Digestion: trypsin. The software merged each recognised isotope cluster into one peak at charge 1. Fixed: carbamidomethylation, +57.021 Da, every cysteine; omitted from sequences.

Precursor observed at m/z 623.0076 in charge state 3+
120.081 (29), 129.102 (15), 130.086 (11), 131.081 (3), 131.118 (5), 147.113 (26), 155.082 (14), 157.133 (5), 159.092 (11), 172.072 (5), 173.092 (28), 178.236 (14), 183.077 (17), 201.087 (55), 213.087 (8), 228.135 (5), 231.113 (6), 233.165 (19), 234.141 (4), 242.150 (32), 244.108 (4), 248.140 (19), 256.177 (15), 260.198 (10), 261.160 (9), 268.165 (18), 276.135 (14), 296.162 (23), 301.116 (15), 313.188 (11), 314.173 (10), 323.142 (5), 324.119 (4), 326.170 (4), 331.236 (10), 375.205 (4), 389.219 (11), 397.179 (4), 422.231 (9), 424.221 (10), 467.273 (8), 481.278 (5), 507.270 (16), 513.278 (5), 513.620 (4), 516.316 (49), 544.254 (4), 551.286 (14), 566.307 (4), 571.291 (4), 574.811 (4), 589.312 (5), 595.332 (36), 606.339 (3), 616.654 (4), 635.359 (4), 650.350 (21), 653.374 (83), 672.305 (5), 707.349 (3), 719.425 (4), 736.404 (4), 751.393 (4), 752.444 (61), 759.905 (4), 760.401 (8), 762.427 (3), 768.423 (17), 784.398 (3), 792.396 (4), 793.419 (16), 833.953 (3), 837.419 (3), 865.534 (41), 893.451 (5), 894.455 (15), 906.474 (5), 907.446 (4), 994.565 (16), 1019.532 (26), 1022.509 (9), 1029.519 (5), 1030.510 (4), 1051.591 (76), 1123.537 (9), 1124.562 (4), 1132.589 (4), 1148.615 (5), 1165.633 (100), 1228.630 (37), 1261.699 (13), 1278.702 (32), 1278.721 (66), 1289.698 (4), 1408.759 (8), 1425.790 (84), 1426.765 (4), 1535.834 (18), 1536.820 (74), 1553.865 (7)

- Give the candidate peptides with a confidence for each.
  EAIQFLNGEIVHGQAIK, very high

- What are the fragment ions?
  120.081 [imm F], 129.102 [y1-H2O], 130.086 [y1-NH3], 147.113 [y1], 172.072 [internal NG], 173.092 [a2], 183.077 [b2-H2O], 201.087 [b2], 228.135 [internal LN], 233.165 [internal FL-CO], 242.150 [internal IQ], 248.140 [internal QF-CO], 260.198 [y2], 261.160 [internal FL], 276.135 [internal QF], 296.162 [b3-H2O], 301.116 [internal NGE], 313.188 [internal AIQ], 314.173 [b3], 331.236 [y3], 375.205 [internal FLN], 389.219 [internal IQF], 424.221 [b4-H2O], 516.316 [y5], 571.291 [b5-H2O], 574.811 [y11-NH3++], 653.374 [y6], 752.444 [y7], 768.423 [y14-H2O++], 865.534 [y8], 994.565 [y9], 1051.591 [y10], 1148.615 [y11-NH3], 1165.633 [y11], 1261.699 [y12-NH3], 1278.721 [y12], 1408.759 [y13-NH3], 1425.790 [y13], 1535.834 [y14-H2O], 1536.820 [y14-NH3], 1553.865 [y14]

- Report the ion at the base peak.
  Peak m/z 1165.633 -> y11: the last 11 residues (NGEIVHGQAIK), charge 1+.